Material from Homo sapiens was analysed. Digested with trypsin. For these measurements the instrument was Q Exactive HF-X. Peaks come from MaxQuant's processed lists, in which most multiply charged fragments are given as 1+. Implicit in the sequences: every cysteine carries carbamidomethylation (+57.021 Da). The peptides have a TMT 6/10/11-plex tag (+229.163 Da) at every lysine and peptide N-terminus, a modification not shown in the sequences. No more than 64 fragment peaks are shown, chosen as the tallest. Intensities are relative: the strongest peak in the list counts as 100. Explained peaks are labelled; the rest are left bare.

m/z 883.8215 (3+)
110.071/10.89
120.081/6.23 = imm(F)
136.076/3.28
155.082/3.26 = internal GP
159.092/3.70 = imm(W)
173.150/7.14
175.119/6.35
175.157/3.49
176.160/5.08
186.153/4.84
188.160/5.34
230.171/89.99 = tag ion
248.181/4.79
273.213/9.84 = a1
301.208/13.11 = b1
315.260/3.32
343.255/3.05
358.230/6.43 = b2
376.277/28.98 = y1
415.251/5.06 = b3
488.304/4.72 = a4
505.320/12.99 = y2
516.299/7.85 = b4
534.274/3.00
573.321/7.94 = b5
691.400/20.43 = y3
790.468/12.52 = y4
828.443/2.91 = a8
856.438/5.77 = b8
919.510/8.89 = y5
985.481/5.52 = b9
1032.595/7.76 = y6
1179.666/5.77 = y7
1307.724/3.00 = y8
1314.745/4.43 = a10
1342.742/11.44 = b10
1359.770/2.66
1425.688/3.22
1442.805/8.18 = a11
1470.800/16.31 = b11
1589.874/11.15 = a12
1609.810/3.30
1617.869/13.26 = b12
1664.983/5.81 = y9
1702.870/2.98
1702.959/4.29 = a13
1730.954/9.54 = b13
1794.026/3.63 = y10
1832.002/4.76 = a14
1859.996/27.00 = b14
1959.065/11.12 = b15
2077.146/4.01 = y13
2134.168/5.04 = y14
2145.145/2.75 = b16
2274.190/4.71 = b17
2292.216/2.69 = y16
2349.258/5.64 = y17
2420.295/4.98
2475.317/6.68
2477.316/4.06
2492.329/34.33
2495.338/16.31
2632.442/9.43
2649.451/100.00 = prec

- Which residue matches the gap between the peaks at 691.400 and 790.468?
  Peak-to-peak difference 99.068; matches valine (V), residue mass 99.068.

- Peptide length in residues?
  It has 18 residues.

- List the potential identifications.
  AGGTGPGEEKQFLEVWEK [0.99]

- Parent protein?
  Acylamino-acid-releasing enzyme (APEH, P13798), residues 109 to 126.